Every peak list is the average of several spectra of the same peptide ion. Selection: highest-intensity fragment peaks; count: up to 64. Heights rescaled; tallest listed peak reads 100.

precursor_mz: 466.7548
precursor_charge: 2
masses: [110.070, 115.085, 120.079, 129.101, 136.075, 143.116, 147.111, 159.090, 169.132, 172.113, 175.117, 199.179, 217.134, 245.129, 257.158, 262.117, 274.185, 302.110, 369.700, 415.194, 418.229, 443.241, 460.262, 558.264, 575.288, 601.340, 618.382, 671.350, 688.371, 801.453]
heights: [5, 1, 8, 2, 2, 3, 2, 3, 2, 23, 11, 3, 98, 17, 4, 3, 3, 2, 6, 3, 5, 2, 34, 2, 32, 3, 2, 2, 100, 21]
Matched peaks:
175.117  y1 +R
274.185  y2 +V
460.262  y3 +W
575.288  y4 +D
688.371  y5 +I
801.453  y6 +I
245.129  b2 +MI
257.158  y2-NH3
558.264  y4-NH3
671.350  y5-NH3
217.134  a2
302.110  int(DW)
415.194  int(IDW)
159.090  W immonium
Peptide candidates:
* MIIDWVR [secure, 99%]
Chemical formula: C43H69N11O10S
Protein match: Peptidase B (pepB, P37095)
Location: 105-111

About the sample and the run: Sample from Escherichia coli. Fragmentation was carried out by HCD.